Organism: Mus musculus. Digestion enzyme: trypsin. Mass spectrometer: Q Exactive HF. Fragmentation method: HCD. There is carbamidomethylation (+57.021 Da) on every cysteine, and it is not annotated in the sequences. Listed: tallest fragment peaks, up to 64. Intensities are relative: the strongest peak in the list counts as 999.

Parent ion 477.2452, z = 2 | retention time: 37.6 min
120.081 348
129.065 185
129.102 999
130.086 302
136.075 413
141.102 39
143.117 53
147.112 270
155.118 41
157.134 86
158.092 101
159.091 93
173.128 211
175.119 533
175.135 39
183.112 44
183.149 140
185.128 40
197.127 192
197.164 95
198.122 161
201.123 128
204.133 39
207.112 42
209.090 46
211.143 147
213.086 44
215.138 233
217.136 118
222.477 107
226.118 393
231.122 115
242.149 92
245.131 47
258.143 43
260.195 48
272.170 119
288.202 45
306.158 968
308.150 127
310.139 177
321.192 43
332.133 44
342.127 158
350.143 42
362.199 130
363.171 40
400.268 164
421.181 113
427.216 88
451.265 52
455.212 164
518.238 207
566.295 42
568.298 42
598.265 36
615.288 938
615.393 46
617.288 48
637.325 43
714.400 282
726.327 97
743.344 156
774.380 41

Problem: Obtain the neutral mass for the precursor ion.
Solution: It is 952.476 Da, since (m/z − 1.00728) × 2 gives that value.

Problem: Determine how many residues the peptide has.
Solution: It contains 8 residues.

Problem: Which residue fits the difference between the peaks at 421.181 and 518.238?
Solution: Spacing 97.057 -> proline (P), residue mass 97.053.

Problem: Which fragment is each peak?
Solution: 175.119: y1 | 306.158: y2 | 421.181: y3 | 518.238: y4 | 615.288: y5 | 308.150: y5 2+ | 743.344: y6 | 211.143: b2 | 158.092: y1-NH3 | 598.265: y5-NH3 | 726.327: y6-NH3 | 363.171: y6-H2O 2+ | 321.192: b3-H2O | 183.149: a2 | 310.139: int PPD

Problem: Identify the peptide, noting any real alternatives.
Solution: LPQPPDMR (almost certain, 99%)